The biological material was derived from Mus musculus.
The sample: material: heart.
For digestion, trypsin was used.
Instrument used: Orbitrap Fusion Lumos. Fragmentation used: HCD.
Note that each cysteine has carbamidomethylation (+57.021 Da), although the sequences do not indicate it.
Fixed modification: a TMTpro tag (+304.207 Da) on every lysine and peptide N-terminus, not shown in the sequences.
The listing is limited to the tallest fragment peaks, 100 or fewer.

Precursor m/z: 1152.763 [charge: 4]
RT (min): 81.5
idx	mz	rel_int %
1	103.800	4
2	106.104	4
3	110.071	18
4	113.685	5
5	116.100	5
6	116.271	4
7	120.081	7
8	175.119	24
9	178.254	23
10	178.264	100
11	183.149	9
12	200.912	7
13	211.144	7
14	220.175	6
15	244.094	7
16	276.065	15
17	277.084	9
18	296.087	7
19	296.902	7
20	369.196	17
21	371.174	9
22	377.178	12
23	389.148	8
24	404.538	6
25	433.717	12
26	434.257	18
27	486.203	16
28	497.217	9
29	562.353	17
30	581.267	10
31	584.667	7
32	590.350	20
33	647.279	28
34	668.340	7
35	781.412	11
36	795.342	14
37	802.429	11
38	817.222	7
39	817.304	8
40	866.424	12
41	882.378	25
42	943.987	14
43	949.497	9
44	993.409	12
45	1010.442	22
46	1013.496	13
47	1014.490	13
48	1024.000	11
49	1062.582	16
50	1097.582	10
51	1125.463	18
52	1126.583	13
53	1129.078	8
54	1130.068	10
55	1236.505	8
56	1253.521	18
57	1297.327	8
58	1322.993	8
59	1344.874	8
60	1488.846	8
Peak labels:
110.071,H immonium
120.081,F immonium
175.119,y1
244.094,internal-GGE
371.174,internal-CPI
377.178,y3
389.148,internal-LDC
434.257,b1
486.203,internal-PLDC
562.353,a3
581.267,y5
590.350,b3
781.412,b11(2+)
795.342,y7-64
802.429,b5-64
866.424,b5
882.378,y8-64
943.987,b14(2+)
949.497,b6-64
1010.442,y9-64
1013.496,b6
1014.490,b6 M+1
1024.000,b15(2+)
1062.582,b7-64
1125.463,y10-64
1126.583,b7
1129.078,b17(2+)
1253.521,y11-64
Top candidate: EGVM[Oxidation]EFLLANHPLDCPICDQGGECDLQDQSMM[Oxidation]FGSDR
Match confidence: low, 45%
Other contenders: EGVM[Oxidation]EFLLANHPLDCPICDQGGECDLQDQSM[Oxidation]MFGSDR - low, 40%
The site of the modification is ambiguous.
Protein: NADH-ubiquinone oxidoreductase 75 kDa subunit, mitochondrial (Ndufs1, Q91VD9) | Protein positions: 114-150